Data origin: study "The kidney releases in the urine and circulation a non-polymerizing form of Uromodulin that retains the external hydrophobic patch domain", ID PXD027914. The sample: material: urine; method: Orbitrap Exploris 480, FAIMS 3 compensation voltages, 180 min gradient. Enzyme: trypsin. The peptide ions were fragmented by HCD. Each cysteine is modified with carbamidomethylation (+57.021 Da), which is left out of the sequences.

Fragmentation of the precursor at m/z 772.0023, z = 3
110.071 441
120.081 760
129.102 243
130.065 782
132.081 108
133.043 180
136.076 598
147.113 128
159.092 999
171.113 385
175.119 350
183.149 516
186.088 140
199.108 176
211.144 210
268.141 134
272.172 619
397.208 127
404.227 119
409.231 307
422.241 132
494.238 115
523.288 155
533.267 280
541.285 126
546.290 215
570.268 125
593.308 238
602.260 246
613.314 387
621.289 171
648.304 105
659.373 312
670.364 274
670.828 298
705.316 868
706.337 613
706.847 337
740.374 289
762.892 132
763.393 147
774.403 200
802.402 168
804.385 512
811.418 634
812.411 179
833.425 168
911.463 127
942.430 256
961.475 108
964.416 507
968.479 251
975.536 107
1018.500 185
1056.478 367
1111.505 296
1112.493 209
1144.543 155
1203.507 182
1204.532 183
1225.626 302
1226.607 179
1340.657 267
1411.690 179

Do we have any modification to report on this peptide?
Reportable modification: yes; cyclisation to pyroglutamate on the N-terminus and oxidation on M10.

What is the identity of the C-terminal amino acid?
Arginine (R).

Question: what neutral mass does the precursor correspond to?
Taking the proton mass 1.00728 off the m/z and then multiplying by 3 gives 2312.985 Da.

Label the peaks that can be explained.
175.119 is y1 +R, 404.227 is y3 +TQ, 533.267 is y4 +E, 648.304 is y5 +D, 705.316 is y6 +G, 804.385 is y7 +V, 964.416 is y8 +C, 268.141 is b2 +[Gln->pyro-Glu]-QR, 494.238 is b4 +PE, 593.308 is b5 +V, 740.374 is b6 +F, 942.430 is b8 +SD, 1056.478 is b9 +N, 1203.507 is b10 +M[Oxidation], 602.260 is b10++, 120.081 is imm F, 133.043 is imm C(cam)

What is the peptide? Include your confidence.
[Gln->pyro-Glu]-QRPEVFSDNM[Oxidation]FCVGDETQR 99%

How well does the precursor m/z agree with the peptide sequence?
Calculated m/z 772.0003 implies an error of +2.6 ppm.

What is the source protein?
Complement C1r subcomponent-like protein (C1RL, Q9NZP8), residues 410 to 428.

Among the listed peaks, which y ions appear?
y1, y3, y4, y5, y6, y7 and y8.

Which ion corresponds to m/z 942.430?
The signal at m/z 942.430 corresponds to b8, namely the first 8 residues (QRPEVFSD), charge 1+.